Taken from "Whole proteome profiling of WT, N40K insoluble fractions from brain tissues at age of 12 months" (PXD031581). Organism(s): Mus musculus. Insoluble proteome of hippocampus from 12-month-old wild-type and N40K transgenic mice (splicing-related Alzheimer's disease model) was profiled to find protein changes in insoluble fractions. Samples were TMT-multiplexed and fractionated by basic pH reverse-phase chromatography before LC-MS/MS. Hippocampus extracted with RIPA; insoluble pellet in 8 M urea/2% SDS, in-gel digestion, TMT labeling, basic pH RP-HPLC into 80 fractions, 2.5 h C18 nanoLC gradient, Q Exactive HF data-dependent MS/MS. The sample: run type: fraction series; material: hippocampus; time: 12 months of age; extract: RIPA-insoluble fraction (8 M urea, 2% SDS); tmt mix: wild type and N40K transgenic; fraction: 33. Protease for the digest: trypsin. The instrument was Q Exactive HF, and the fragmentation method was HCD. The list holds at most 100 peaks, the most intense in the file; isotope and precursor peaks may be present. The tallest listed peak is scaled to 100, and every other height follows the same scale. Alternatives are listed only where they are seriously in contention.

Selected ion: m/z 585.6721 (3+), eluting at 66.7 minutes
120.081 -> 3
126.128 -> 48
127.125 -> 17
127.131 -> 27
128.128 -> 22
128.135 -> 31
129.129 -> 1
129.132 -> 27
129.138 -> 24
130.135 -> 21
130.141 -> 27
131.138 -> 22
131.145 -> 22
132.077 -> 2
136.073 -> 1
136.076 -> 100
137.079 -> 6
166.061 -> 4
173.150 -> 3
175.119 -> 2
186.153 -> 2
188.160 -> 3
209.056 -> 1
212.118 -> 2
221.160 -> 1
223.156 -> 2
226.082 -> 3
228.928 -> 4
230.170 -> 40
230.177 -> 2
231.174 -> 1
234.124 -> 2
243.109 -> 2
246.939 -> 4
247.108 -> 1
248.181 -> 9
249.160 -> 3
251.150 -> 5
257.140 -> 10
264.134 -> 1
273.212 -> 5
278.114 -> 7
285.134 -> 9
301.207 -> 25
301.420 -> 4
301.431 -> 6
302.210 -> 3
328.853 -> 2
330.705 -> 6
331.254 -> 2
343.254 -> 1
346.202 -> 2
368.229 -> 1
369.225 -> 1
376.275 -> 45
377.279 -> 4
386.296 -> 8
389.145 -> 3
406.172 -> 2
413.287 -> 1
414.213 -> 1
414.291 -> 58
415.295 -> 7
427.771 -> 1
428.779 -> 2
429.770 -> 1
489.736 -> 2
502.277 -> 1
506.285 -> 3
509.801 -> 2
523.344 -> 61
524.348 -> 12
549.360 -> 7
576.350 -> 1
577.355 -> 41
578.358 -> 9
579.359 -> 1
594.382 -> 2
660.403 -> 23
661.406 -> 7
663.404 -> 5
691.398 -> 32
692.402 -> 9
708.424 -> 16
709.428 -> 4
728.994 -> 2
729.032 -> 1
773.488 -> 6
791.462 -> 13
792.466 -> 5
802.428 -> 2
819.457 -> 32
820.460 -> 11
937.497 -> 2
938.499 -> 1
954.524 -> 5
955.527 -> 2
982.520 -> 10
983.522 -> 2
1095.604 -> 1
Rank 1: (tmt)-ALYNQYIHFK(tmt)
Estimated confidence: 0.99
Mods: a TMT 6/10/11-plex tag on the N-terminus and a TMT 6/10/11-plex tag on K10 | Elemental formula: C79[13C]8H129N17[15N]2O19 | Theoretical neutral mass: 1753.9921 Da | Explained intensity: 89% | Cleavages seen: 9 of 9 | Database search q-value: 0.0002 | Source protein: Microtubule-actin cross-linking factor 1, isoforms 1/2/3/4 (Macf1, Q9QXZ0) | Order not shown by the fragments: none
Peak assignments:
- Imm-F, 120.08
- reporter ion, 126.13
- reporter ion, 127.13
- reporter ion, 127.13
- reporter ion, 128.13
- reporter ion, 128.14
- reporter ion, 129.13
- reporter ion, 129.13
- reporter ion, 129.14
- reporter ion, 130.14
- reporter ion, 130.14
- reporter ion, 131.14
- reporter ion, 131.15
- Imm-Y, 136.08
- Imm-Y 13C, 137.08
- int. IH-CO, 223.16
- tag ion, 230.17
- tag ion 13C, 231.17
- int. NQ, 243.11
- int. IH, 251.15
- int. HF-CO, 257.14
- a1, 273.21
- int. YN, 278.11
- int. HF, 285.13
- b1, 301.21
- b1 13C, 302.21
- y3^2+, 330.71
- y1, 376.28
- y1 13C, 377.28
- a2, 386.30
- int. YNQ, 406.17
- int. YIH, 414.21
- b2, 414.29
- b2 13C, 415.30
- y2, 523.34
- y2 13C, 524.35
- a3, 549.36
- b3, 577.36
- b3 13C, 578.36
- b3 13C2, 579.36
- y3, 660.40
- y3 13C, 661.41
- a4, 663.40
- b4, 691.40
- b4 13C, 692.40
- y4, 773.49
- a5, 791.46
- a5 13C, 792.47
- b5-NH3, 802.43
- b5, 819.46
- b5 13C, 820.46
- a6, 954.52
- a6 13C, 955.53
- b6, 982.52
- b6 13C, 983.52
- b7, 1095.60